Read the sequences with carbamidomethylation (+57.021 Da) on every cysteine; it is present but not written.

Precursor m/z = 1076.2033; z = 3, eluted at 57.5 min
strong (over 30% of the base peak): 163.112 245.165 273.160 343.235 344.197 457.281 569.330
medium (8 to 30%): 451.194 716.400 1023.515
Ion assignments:
a2 245.17
b2 273.16
y3 343.24
b3 344.20
b4 457.28
y5 569.33
y6 716.40
y9 1023.52
Likeliest peptide: [Delta:H(2)C(2)]-VFALAPGCGTTSDSTVALGCLVSGYFPEPVK (low)

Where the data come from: Sampled organism(s): Equus caballus. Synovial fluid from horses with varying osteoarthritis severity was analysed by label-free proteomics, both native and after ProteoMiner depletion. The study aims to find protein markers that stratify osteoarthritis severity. Sample conditions: material: synovial fluid; extract: native (no depletion). Proteolysis was carried out with trypsin. Run on Q Exactive.